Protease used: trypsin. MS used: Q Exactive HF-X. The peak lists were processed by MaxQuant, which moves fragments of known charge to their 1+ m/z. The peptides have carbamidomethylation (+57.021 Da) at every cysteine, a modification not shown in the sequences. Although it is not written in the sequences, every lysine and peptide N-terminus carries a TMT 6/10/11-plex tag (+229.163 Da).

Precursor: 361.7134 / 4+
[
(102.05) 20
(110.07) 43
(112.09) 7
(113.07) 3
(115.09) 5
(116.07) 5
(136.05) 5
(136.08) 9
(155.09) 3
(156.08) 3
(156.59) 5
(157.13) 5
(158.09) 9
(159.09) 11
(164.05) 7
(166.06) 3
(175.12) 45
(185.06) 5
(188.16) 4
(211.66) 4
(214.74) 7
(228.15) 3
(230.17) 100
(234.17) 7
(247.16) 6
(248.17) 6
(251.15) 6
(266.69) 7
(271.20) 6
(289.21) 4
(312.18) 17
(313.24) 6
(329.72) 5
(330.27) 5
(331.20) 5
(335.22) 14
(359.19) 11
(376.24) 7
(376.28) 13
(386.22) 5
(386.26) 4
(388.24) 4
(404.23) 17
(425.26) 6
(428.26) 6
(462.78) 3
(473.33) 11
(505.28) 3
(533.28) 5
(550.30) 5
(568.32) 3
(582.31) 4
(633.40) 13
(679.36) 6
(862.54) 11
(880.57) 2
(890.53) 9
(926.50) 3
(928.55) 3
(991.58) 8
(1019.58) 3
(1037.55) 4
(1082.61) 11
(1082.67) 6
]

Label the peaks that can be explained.
175.12 y1+ +R
312.18 y2+ +H
156.59 y2++
425.26 y3+ +L
404.23 b2+ +SS
533.28 b3+ +E
890.53 b4+ +K
1019.58 b5+ +E
158.09 y1-NH3+
386.22 b2-H2O+
289.21 a1+
376.24 a2+
505.28 a3+
862.54 a4+
991.58 a5+
102.05 Imm-E
110.07 Imm-H
112.09 Imm-R-NH3
230.17 cleaved tag

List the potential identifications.
SSEKELHR
Posterior probability: 99%

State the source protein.
Plasma serine protease inhibitor (SERPINA5, P05154), residues 102 to 109.

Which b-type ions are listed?
b2, b3, b4 and b5.

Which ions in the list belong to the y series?
y1, y2 and y3.